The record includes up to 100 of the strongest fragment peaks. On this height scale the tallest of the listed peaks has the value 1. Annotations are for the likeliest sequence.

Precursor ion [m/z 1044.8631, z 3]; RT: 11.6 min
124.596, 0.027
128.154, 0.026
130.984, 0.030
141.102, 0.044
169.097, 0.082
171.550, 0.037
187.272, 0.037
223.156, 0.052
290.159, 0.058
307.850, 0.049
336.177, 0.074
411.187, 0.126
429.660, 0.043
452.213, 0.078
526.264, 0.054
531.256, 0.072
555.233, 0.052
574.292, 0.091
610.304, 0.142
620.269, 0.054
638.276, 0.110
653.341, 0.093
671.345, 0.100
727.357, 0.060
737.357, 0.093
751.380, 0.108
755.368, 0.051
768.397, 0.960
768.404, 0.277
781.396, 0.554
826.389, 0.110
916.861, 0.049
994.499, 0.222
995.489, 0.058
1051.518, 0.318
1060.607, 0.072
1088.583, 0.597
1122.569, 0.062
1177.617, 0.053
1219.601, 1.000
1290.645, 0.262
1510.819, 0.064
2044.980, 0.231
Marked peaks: 574.292: y5, 671.345: y6 +P, 336.177: y6++, 768.397: y7 +P, 994.499: y9 +PE, 1051.518: y10 +G, 526.264: y10++, 1122.569: y11 +A, 1219.601: y12 +P, 610.304: y12++, 1290.645: y13 +A, 653.341: y6-H2O, 751.380: y7-NH3, 141.102: internal PA-CO, 169.097: internal PA, 411.187: internal PPTD, 452.213: internal PAGPE
Hits:
1. HVSPAFQPPLPPTDGSTLAPAGPEPPPQSSR: 90%
PTMs: none | Calculated mass: 3131.5676 Da | Share of listed intensity explained: 57% | Bonds covered: 8 of 30 | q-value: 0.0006

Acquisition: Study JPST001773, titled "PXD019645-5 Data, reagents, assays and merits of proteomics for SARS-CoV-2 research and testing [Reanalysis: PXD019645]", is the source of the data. Digestion: trypsin. Instrument | Orbitrap Fusion Lumos.